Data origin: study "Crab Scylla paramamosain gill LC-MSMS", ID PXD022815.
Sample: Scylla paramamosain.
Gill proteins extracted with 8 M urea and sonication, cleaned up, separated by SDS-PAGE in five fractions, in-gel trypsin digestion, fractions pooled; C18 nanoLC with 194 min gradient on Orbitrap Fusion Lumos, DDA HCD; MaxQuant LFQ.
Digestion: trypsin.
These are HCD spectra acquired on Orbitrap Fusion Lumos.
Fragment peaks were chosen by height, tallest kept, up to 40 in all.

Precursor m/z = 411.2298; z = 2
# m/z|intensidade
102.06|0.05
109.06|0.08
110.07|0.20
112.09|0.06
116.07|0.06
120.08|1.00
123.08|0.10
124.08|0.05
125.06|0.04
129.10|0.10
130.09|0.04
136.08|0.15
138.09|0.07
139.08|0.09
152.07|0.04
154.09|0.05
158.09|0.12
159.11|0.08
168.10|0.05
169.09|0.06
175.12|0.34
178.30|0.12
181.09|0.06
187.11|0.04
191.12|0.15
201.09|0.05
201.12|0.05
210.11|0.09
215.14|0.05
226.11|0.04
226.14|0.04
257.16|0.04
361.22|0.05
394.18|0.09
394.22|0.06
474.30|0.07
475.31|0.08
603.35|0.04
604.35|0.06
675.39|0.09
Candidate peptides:
  FAELSVR, probability 98%
Modifications: none
Theoretical neutral mass: 820.4443 Da
Precursor error: +0.9 ppm
Matched intensity: 52%
Cleavages seen: 4 of 6
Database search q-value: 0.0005
Taxon: Scylla paramamosain
Annotated peaks:
* 120.08 = imm. F
* 175.12 = y1
* 191.12 = a2
* 158.09 = y1-NH3
* 159.11 = internal SV-CO
* 474.30 = y4
* 112.09 = imm. R-NH3
* 361.22 = y3
* 201.09 = internal AE
* 102.06 = imm. E
* 201.12 = internal LS
* 257.16 = y2-NH3
* 187.11 = internal SV
* 603.35 = y5